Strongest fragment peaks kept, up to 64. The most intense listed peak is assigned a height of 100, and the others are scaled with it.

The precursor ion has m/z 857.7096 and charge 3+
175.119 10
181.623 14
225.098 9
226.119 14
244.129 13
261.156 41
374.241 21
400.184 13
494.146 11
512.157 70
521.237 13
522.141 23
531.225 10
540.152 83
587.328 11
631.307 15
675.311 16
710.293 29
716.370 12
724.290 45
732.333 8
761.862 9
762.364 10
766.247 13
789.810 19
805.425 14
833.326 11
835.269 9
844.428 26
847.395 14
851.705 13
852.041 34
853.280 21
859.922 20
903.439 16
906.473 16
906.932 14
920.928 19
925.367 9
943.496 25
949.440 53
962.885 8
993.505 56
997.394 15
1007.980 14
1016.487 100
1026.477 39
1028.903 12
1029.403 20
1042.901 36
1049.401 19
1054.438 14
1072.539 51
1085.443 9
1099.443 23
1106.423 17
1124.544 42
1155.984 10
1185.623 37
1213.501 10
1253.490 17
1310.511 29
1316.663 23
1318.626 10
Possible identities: {"C(pyrocam)GDSHPESPVGFGHMSTTGC(cam)ILNK": 0.70}
Assignments: 1016.487 y19 2+ | 540.152 b5 | 512.157 a5 | 993.505 y9 | 724.290 b14 2+ | 1124.544 y10 | 261.156 y2 | 1042.901 b20 2+ | 852.041 parent-NH3 3+ | 1310.511 b13 | 1099.443 b21 2+ | 522.141 b5-H2O | 374.241 y3 | 853.280 b8 | 859.922 y16 2+ | 1049.401 b10 | 789.810 b15 2+ | 1106.423 b11 | 1253.490 b12 | 903.439 y17 2+ | 906.473 y8 | 631.307 y11 2+ | 805.425 y7 | 1007.980 y19-NH3 2+ | 851.705 parent-H2O 3+ | 766.247 b7 | 244.129 y2-NH3 | 833.326 b16 2+ | 1318.626 y12 | 762.364 y14 2+ M+1 | 1155.984 b22 2+ | 835.269 b8-H2O | 925.367 b18-H2O 2+ | 225.098 int(SH) | 761.862 y14 2+ | 962.885 b19 2+

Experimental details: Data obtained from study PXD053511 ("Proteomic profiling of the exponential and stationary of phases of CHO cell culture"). Sample from Cricetulus griseus. Experimental condition: strain: CHO-K1GS (non-antibody producing); material: cell pellet; medium: CD FortiCHO with 4 mM L-glutamine; treatment: cycloheximide before harvest; dose: 100 µg/ml for 5 min; time: 96 h (exponential phase). Cleavage enzyme: trypsin. These are HCD spectra acquired on Orbitrap Eclipse.